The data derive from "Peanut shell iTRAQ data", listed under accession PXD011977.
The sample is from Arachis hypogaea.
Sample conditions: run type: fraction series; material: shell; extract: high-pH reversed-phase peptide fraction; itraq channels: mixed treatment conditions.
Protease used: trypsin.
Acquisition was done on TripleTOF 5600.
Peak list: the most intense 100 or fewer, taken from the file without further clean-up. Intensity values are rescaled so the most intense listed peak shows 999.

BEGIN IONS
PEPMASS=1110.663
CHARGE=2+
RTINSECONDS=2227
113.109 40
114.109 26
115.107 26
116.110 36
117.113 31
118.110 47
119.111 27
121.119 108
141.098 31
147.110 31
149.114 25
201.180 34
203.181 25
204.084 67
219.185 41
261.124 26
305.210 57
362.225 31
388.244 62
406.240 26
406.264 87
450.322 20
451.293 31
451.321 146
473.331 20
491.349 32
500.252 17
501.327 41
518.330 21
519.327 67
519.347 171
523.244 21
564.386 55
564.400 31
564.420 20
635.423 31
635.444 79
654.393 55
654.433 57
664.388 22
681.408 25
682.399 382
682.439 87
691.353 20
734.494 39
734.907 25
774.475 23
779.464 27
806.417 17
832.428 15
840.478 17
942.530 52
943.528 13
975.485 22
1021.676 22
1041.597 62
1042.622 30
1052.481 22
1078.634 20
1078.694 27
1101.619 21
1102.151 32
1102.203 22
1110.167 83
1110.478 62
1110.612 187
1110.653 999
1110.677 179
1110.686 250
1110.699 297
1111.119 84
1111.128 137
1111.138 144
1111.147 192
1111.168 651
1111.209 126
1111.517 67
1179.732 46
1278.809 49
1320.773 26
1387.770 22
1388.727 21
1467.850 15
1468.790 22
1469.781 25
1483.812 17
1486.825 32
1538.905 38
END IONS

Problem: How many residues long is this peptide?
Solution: The peptide has 15 residues.

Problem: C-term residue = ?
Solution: Lysine, K.

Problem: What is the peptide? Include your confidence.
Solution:
- (+304.21)-TLYPYVTGTSVVALK(+304.21) (prob. 99%)

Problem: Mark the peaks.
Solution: y1+ 451.321, y2+ 564.400, y3+ 635.444, y4+ 734.494, y7+ 1021.676, y8+ 1078.694, y9+ 1179.732, y10+ 1278.809, y12+ 1538.905, b1+ 406.264, b2+ 519.347, b3+ 682.399, b4+ 779.464, b5+ 942.530, b6+ 1041.597, b10+ 1387.770, b11+ 1486.825, b2-H2O+ 501.327, b3-H2O+ 664.388, b11-H2O+ 1468.790, a2+ 491.349, prec-NH3++ 1102.151, internal-YP 261.124, reporter 113.109, reporter 114.109, reporter 115.107, reporter 116.110, reporter 117.113, reporter 118.110, reporter 119.111, reporter 121.119, b5+ isotope 943.528, b11-H2O+ isotope 1469.781

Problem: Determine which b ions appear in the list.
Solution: b1, b2, b3, b4, b5, b6, b10 and b11.

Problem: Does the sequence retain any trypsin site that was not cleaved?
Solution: No, none.

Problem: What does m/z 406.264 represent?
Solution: The peak at m/z 406.264 comes from b1+, that is, the first residue (T), charge 1+.